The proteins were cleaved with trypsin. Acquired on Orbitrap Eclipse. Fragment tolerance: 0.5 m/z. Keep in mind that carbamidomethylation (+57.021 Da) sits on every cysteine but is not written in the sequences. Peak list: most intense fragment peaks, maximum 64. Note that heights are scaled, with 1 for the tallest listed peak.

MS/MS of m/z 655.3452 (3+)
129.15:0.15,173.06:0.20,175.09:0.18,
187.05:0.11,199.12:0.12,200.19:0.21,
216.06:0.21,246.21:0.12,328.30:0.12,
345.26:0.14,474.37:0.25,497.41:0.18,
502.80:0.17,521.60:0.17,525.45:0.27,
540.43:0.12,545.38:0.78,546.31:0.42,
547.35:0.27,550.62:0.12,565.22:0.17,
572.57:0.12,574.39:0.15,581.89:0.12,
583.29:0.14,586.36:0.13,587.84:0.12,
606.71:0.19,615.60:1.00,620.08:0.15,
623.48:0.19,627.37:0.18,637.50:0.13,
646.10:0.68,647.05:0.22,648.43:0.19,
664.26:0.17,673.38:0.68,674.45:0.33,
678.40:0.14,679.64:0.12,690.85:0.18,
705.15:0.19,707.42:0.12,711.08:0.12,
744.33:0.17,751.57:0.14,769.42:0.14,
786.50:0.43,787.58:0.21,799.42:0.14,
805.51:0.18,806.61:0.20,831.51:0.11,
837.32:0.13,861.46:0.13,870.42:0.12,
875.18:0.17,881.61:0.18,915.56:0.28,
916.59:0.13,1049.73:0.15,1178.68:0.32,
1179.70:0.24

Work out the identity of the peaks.
y1 +R 175.09, y2 +A 246.21, y3 +V 345.26, y4 +E 474.37, y5 +A 545.38, y6 +Q 673.38, y7 +L 786.50, y8 +E 915.56, y15 2+ 875.18, b6 678.40, b7 +Q 806.61, b9 +NE 1049.73, b9 2+ 525.45, b10 +E 1178.68, b11 2+ +L 646.10, y3-NH3 328.30, b2-NH3 199.12, b11-H2O 2+ 637.50, y6 isotope 674.45, y7 isotope 787.58, y8 isotope 916.59, b10 isotope 1179.70

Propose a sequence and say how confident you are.
#1 SQVLHLQNEELQAEVAR, probability 0.99

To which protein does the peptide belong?
Transmembrane protein (TGME49_285210, S8GQS8), residues 1033 to 1049.

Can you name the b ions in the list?
b6, b7, b9, b10 and b11.

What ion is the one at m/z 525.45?
The signal at m/z 525.45 is annotated b9 2+: the first 9 residues (SQVLHLQNE), charge 2+.